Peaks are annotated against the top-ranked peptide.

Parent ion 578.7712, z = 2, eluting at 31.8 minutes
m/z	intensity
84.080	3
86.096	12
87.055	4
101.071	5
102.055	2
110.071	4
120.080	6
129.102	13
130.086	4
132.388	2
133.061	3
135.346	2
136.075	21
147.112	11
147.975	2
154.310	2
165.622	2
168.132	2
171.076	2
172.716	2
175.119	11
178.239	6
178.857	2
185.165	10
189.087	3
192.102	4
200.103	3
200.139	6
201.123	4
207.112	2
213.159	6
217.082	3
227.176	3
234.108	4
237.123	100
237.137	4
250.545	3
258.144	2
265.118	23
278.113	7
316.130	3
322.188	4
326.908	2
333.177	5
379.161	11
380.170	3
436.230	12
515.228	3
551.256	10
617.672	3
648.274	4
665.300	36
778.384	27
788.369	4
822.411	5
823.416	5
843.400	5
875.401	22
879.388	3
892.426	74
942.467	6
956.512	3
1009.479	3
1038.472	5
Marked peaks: y1 175.12 | y2 322.19 | y3 436.23 | y4 551.26 | y5 665.30 | y6 778.38 | y7 892.43 | b2 265.12 | b3 379.16 | y5-17 648.27 | y7-17 875.40 | y8-17 1038.47 | a2 237.12 | internal-YN 278.11 | imm(L/I) 86.10 | imm(N) 87.06 | imm(F) 120.08 | imm(Y) 136.08
Shortlist:
1. TYNLNDNFR, 99%
Mods: none
Molecular formula: C50H73N15O17
Mass error: -2.6 ppm
Cleavages seen: 7 of 8
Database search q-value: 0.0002
Neutral mass: 1155.528 Da
Residues whose order the peaks leave open: T1-Y2

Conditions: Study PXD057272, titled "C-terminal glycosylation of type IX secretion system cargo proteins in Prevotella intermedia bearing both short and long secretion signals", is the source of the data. This one is from Prevotella intermedia ATCC 25611 = DSM 20706. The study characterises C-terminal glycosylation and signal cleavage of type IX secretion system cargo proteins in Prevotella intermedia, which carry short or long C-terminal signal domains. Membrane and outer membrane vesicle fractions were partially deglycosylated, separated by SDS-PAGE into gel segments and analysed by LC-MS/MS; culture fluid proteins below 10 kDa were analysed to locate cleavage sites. For digestion, trypsin was used. Acquisition details: instrument Orbitrap Fusion Lumos, fragmentation HCD.